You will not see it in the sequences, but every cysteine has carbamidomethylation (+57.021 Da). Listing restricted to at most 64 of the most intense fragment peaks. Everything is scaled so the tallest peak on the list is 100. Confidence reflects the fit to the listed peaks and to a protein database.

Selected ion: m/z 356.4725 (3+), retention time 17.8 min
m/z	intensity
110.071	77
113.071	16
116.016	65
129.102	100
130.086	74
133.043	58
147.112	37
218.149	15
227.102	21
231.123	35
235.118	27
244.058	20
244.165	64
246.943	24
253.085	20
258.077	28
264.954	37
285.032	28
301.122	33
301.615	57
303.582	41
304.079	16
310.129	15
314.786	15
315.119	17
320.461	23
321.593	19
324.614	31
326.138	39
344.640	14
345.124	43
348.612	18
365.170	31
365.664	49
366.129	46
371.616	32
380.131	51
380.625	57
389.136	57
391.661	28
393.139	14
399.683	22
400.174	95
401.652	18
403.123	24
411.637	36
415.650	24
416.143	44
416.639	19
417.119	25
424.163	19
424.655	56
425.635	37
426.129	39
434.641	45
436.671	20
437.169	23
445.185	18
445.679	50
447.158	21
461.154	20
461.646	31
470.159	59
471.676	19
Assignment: no peptide assigned
Neutral mass: 1066.396 Da

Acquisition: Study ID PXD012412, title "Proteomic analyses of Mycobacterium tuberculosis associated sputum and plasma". Species listed for the study: Mycobacterium tuberculosis and Homo sapiens. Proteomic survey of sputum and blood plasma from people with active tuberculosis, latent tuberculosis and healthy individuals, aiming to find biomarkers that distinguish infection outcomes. Sample conditions: extract: FASP tryptic digest. Protein cleavage by trypsin. Acquisition: HCD on Q Exactive.